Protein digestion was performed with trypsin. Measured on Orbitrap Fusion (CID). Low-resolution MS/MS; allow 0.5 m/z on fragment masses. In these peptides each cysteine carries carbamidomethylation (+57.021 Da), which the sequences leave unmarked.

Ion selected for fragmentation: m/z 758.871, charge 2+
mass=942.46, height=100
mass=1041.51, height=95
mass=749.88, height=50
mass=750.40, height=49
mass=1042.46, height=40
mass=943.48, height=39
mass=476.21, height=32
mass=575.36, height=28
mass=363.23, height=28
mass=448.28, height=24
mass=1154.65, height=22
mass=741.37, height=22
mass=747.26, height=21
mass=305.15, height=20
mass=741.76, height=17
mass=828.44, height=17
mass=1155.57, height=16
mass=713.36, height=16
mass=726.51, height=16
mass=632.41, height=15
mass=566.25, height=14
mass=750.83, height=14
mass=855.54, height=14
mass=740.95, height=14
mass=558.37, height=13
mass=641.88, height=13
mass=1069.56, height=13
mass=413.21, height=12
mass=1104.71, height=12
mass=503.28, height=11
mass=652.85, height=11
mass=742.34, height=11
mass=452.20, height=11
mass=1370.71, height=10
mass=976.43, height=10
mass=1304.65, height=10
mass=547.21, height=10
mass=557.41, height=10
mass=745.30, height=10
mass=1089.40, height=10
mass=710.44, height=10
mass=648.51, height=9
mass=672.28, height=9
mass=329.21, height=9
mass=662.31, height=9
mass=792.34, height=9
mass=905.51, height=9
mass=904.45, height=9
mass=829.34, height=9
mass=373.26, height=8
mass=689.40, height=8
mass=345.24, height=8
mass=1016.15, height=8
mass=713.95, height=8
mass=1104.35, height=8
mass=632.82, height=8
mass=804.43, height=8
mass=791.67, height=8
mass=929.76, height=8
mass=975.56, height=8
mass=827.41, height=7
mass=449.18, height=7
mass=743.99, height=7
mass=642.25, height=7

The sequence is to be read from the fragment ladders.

From precursor m/z 758.871 and charge 2+, the neutral mass comes to 1515.727 Da.

y fragments, read from the C-terminus, starting with one water and one proton (19.018):
y? 305.15: +286.13 = a stretch that the mass alone does not identify
y? 452.20: +147.05 = F
y? 566.25: +114.05 = N
y? 713.36: +147.11 = F
y? 828.44: +115.08 = D
y? 942.46: +114.02 = N
y? 1041.51: +99.05 = V
y? 1154.65: +113.14 = L/I
Between the last y ion and the whole peptide (MH+): 362.08 = a stretch that the mass alone does not identify

Stepping through the b ions from the N-terminus, beginning from a proton (1.007):
b? 363.23: +362.22 = a stretch that the mass alone does not identify
b? 476.21: +112.98 = L/I
b? 575.36: +99.15 = V
b? 689.40: +114.04 = N
b? 804.43: +115.03 = D
b? 1370.71: +566.28 = a stretch that the mass alone does not identify
Final b -> MH+ less water: 128.01 = K/Q

From b 1370.71, y 305.15 and the neutral mass: 158.12 = tentatively A + S, or G + T, order unknown

What the steps support is (362.22 Da)LVNDFNF(158.12 Da)(K/Q); they leave the rest open. L stands for leucine or isoleucine, which have the same mass.

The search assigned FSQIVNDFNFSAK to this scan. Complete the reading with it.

Gap 362.22 -> FSQ (362.159)
Gap 158.12 -> SA (158.069)
The peptide's calculated mass is 1515.736 Da.

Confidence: confident, 99%
Fragment assignments: y3 at 305.15; b3-18 at 345.24; b3 at 363.23; a4 at 448.28; y4 at 452.20; b4 at 476.21; b5-18 at 557.41; b5-17 at 558.37; y5 at 566.25; b5 at 575.36; y11-18(2+) at 632.82; y11(2+) at 641.88; b6-17 at 672.28; b6 at 689.40; y6 at 713.36; precursor-18(2+) at 749.88; b7 at 804.43; y7 at 828.44; y7+i at 829.34; y8 at 942.46; y8+i at 943.48; y9 at 1041.51; y9+i at 1042.46; y10 at 1154.65; y10+i at 1155.57; b12 at 1370.71